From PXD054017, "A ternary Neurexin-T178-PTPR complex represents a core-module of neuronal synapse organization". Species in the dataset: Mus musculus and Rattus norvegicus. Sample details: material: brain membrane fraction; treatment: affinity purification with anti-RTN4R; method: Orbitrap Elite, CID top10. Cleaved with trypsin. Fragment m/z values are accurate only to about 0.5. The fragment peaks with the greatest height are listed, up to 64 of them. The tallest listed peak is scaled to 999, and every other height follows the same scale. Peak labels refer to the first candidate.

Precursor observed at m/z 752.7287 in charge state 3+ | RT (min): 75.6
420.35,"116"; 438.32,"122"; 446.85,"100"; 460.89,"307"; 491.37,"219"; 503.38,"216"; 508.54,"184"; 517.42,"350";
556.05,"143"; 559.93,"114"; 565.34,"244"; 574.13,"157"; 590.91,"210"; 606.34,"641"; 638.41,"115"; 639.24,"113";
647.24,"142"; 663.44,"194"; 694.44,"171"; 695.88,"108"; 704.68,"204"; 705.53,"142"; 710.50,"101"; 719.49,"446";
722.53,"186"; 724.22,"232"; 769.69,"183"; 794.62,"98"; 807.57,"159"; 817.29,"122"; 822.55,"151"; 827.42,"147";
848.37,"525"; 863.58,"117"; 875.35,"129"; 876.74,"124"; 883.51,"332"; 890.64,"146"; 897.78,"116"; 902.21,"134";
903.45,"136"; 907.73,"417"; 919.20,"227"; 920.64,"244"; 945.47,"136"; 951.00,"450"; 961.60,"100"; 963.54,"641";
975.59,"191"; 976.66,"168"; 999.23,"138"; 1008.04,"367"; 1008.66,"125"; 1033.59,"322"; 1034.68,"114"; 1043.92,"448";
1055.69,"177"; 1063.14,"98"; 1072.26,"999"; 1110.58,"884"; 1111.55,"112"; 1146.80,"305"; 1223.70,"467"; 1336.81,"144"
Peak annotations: y3 +IC[+57.0215]K (420.35), y4 +A (491.37), y5 +D (606.34), y6 +I (719.49), y7 +E (848.37), y8 +D (963.54), y9 +F (1110.58), y9^2 (556.05), y10 +I (1223.70), y11 +I (1336.81), y13^2 +H[+57.0215]I (822.55), y15^2 +GL (907.73), y16^2 +S (951.00), y17^2 +N (1008.04), y18^2 +A (1043.92), y19^2 +G (1072.26), b8 (807.57), b9 +I (920.64), b9^2 (460.89), b10 +I (1033.59), b10^2 (517.42), b11 +I (1146.80), b11^2 (574.13), b14^2 +FDE (769.69), b16^2 +ID (883.51), b17^2 +A (919.20), b18^2 +I (975.59), b19^2 +C[+57.0215] (1055.69), y17-18^2 (999.23), b10-18^2 (508.54), b12-18^2 (638.41), b10 13C (1034.68), y9 13C (1111.55)
Top candidate: LGANSGLH[+57.0215]IIIFDEIDAIC[+57.0215]K (very likely, 90%)
Modified residues: carbamidomethylation on H8 and carbamidomethylation on C19
Molecular formula: C100H162N26O31S
Theoretical neutral mass: 2255.1620 Da
Cleavages seen: 18 of 19
Neutral mass: 2255.164 Da